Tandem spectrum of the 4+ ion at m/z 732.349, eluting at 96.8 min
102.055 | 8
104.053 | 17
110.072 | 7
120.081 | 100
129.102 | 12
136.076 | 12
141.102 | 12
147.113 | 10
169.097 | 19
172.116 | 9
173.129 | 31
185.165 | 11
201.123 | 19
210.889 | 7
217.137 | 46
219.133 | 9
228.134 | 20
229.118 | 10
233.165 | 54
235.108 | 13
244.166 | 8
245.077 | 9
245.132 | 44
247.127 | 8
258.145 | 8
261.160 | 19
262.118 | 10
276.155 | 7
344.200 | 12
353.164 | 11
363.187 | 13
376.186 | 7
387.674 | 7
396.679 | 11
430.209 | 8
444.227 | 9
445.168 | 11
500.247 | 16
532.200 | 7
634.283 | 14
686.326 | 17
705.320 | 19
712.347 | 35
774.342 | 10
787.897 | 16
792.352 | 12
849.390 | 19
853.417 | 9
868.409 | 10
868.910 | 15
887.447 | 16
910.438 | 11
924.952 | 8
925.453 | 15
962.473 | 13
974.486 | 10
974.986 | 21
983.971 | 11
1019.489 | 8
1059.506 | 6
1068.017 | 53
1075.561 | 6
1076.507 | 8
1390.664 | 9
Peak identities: y1+ +K = 147.113, y2+ +E = 276.155, y3+ +S = 363.187, y4+ +H = 500.247, y5+ +W = 686.326, y6+ +Y = 849.390, y7+ +L = 962.473, y8+ +L = 1075.561, y11+ +DEA = 1390.664, y13++ +AL = 787.897, y14++ +M = 853.417, y15++ +N = 910.438, y16++ +F = 983.971, y17++ +A = 1019.489, y18++ +P = 1068.017, y18+++ = 712.347, b2+ +FI = 261.160, b3+ +D = 376.186, b6+ +SGN = 634.283, b7+ +A = 705.320, b8+ +S = 792.352, y1-H2O+ = 129.102, y2-H2O+ = 258.145, y18-NH3++ = 1059.506, b8-H2O+ = 774.342, a2+ = 233.165, int. PA-CO = 141.102, int. PA = 169.097, int. ID-CO = 201.123, int. ID = 229.118, int. DE = 245.077, int. FN = 262.118, int. PAFN = 430.209, Imm-E = 102.055, Imm-M = 104.053, Imm-H = 110.072, Imm-F = 120.081, Imm-Y = 136.076
Ranked matches: {"FIDSGNASPAFNMALDEALLYWHSEK": "99%"}
Modifications: none
Formula: C133H192N32O41S
Calculated mass: 2925.3643 Da
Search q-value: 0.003
Protein's organism: Bacillus subtilis
Neutral mass: 2925.367 Da
Residues the ladder does not order: F1-I2, S4-N6, A14-L15, D16-A18

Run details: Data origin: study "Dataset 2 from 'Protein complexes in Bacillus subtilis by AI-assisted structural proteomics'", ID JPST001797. Sample from Bacillus subtilis subsp. subtilis str. 168. Proteolysis: trypsin. Spectrometer: Q Exactive HF.